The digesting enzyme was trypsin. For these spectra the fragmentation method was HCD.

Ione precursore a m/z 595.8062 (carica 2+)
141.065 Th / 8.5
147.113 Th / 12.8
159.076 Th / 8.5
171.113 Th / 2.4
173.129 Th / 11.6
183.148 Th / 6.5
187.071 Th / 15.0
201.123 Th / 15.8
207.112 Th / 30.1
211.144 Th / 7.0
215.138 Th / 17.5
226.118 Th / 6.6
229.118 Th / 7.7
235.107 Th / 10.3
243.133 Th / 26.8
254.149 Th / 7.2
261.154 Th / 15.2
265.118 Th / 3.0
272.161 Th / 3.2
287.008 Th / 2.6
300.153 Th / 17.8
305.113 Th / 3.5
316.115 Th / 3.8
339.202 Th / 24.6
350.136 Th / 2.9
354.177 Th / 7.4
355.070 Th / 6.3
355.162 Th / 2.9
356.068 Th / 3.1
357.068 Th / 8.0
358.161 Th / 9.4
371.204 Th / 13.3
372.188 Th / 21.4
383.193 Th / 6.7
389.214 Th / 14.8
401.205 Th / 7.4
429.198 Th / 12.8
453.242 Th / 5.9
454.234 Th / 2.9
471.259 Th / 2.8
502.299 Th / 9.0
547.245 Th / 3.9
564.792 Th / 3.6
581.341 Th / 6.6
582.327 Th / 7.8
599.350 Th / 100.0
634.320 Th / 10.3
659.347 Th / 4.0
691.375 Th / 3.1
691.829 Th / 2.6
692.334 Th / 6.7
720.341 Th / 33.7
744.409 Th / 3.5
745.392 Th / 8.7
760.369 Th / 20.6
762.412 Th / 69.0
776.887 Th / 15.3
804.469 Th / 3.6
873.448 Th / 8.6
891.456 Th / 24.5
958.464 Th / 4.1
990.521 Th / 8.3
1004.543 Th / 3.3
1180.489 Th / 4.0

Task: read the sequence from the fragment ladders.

The precursor appears at m/z 595.8062 with charge 2+; its neutral mass is 1189.598 Da.

In the y series, reading runs from the C-terminus and begins at water plus a proton (19.018):
y1 147.113: +128.095 = K
y2 261.154: +114.041 = N
y3 389.214: +128.060 = Q
y4 502.299: +113.085 = L/I
y5 599.350: +97.051 = P
y6 762.412: +163.062 = Y
y7 891.456: +129.044 = E
y8 1004.543: +113.087 = L/I
Difference between MH+ and the last y ion: 186.06 = possibly W, or A + D, or E + G

For the b series, read from the N-terminus and start from a proton (1.007):
b ion 187.071: +186.064 = possibly W, or A + D, or E + G
b ion 300.153: +113.082 = L/I
b ion 429.198: +129.045 = E

These singly charged ions give only part of the sequence: [186.064]LEYPLQNK. Mass does not tell L from I, so L stands for either.

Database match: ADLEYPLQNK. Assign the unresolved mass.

The gap of 186.064 is AD, calculated 186.064.
Peptide mass: 1189.598 Da (calculated).

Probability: 99%
Peaks accounted for: y1+ +K (147.113), y2+ +N (261.154), y3+ +Q (389.214), y4+ +L (502.299), y5+ +P (599.350), y6+ +Y (762.412), y7+ +E (891.456), y8+ +L (1004.543), b2+ +AD (187.071), b3+ +L (300.153), b4+ +E (429.198), y3-H2O+ (371.204), y3-NH3+ (372.188), y5-NH3+ (582.327), y6-NH3+ (745.392), y7-H2O+ (873.448), a2+ (159.076), a3+ (272.161), a4+ (401.205), internal-PL-CO (183.148), internal-DL-CO (201.123), internal-PL (211.144), internal-LE-CO (215.138), internal-DL (229.118), internal-LE (243.133), internal-PLQ (339.202), internal-DLE (358.161), internal-PLQN (453.242)